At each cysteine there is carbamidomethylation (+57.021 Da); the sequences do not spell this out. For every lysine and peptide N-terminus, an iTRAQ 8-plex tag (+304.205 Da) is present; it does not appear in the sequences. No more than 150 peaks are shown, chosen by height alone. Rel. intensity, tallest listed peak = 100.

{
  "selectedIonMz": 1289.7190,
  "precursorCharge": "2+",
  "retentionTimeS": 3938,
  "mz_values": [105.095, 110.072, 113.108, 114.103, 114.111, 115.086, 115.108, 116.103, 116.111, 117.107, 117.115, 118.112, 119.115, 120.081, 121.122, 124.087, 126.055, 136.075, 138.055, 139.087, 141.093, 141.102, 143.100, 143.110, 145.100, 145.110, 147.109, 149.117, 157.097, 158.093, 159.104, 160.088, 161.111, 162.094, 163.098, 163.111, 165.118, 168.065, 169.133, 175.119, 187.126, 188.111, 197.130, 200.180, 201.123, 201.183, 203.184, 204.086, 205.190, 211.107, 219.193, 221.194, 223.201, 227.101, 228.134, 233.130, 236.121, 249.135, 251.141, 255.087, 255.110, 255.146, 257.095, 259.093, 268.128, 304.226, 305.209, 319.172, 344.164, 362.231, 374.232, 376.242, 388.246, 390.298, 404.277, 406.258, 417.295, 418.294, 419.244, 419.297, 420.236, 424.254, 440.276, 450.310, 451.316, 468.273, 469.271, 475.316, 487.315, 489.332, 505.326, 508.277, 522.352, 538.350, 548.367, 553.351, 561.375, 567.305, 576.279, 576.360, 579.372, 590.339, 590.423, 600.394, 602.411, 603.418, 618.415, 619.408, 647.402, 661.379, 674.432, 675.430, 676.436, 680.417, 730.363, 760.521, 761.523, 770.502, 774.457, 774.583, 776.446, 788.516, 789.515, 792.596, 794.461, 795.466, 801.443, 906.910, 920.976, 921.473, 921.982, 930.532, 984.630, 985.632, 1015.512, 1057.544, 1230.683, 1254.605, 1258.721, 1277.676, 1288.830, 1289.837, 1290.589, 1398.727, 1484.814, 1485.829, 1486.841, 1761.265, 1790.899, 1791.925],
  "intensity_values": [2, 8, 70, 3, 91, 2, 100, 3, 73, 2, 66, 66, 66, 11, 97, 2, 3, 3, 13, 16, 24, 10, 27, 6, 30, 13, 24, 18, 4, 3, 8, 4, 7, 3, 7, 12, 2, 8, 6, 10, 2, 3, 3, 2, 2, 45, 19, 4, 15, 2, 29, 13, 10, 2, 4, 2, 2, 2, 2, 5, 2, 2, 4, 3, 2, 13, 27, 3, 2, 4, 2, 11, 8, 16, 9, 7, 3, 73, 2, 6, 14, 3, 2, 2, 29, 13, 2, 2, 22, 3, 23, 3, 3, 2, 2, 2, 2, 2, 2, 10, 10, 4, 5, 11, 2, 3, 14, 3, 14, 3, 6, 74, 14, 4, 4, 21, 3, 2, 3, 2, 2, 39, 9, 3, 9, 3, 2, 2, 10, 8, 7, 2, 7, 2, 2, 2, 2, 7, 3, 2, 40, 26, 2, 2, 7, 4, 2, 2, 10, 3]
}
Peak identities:
451.316,y1+ +K
522.352,y2+ +A
579.372,y3+ +G
680.417,y4+ +T
794.461,y5+ +N
1254.605,y9+
418.294,b1+ +I
505.326,b2+ +S
618.415,b3+ +L
675.430,b4+ +G
788.516,b5+ +L
984.630,b7+ +PV
776.446,y5-H2O+
487.315,b2-H2O+
600.394,b3-H2O+
770.502,b5-H2O+
390.298,a1+
590.423,a3+
760.521,a5+
228.134,internal VGA
424.254,internal PVGAV
305.209,intact tag
113.108,reporter ion
114.103,reporter ion
114.111,reporter ion
115.108,reporter ion
116.103,reporter ion
116.111,reporter ion
117.107,reporter ion
117.115,reporter ion
118.112,reporter ion
119.115,reporter ion
121.122,reporter ion
419.297,b1+ M+1
676.436,b4+ M+1
761.523,a5+ M+1
789.515,b5+ M+1
795.466,y5+ M+1
985.632,b7+ M+1
Sequence: ISLGLPVGAVINCADNTGAK
Estimated confidence: high
Modifications: only the fixed ones; Elemental formula: C98[13C]14H192N30[15N]2O34S; Calculated monoisotopic mass: 2577.4410 Da; Mass error: -6.8 ppm; Bond coverage: 12 of 19; Neutral mass: 2577.423 Da

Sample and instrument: Derived from Homo sapiens. The peptides come from proteins digested with trypsin. Mass spectrometer: Q Exactive.